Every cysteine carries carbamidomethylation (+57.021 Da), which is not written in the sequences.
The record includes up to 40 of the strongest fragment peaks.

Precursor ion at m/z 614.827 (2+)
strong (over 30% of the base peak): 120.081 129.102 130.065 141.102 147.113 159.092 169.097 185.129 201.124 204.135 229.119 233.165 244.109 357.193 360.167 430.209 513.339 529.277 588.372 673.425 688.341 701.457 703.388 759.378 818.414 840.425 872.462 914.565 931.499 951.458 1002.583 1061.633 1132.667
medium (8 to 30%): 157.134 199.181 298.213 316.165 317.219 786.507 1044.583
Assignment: WGLLAAGTVHGF
Chance of being right: 0.90
Other possibilities: -
Modifications: none; Formula: C59H85N15O14; Calculated monoisotopic mass: 1227.6400 Da; Neutral mass: 1227.639 Da; Termini: one end was not made by the enzyme; Residues the ladder does not order: W1-G2, A6-V9, H10-F12
Peaks accounted for: {"Imm-F": 120.081, "Imm-W": 159.092, "b2": 244.109, "LLA internal": 298.213, "b3": 357.193, "y3": 360.167, "y7": 688.341, "y8": 759.378, "y9": 872.462}

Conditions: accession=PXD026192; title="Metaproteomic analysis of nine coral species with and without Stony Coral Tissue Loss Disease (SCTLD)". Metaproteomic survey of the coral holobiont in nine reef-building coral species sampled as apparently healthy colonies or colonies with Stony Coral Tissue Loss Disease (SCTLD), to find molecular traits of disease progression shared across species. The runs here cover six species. Recorded for this sample: organism: Meandrina meandrites; material: coral nubbin (tissue with skeleton). Peptides were generated by digestion with trypsin. The spectra were recorded on Orbitrap Fusion Lumos.